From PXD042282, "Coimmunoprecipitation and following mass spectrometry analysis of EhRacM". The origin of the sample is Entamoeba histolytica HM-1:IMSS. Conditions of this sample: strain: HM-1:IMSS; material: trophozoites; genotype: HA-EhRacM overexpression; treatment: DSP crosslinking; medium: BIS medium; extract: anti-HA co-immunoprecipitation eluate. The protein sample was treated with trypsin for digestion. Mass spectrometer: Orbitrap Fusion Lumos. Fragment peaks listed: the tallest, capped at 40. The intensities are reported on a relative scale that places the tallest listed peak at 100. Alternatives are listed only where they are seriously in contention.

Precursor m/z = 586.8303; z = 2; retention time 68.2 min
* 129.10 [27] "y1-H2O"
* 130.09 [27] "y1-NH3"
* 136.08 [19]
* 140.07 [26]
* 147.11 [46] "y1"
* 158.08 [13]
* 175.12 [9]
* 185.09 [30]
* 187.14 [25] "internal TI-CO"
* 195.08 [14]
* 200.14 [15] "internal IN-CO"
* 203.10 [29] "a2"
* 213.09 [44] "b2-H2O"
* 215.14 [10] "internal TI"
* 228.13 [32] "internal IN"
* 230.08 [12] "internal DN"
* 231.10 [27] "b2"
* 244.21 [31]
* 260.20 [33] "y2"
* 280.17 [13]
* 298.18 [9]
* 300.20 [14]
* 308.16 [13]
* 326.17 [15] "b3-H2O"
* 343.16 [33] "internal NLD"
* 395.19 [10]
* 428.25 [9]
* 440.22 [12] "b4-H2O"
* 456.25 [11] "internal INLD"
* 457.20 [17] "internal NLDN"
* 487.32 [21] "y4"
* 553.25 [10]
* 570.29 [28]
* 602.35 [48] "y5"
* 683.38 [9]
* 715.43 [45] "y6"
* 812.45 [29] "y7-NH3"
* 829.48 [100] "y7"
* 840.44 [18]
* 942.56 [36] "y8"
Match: ETINLDNIIK
Certainty: high, 99%
Competing matches: n/a
Modifications: none | Molecular formula: C51H89N13O18 | Theoretical neutral mass: 1171.6449 Da | Precursor mass error: +1.0 ppm | Intensity explained: 72% | Bond coverage: 7 of 9 | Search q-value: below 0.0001 | From protein: Long chain 3-ketoacyl-CoA thiolase (EHI_074170, C4M306) | Position in protein: 522-531 | Species: Entamoeba histolytica | Neutral mass: 1171.646 Da | Residues the ladder does not order: E1-T2, N7-I8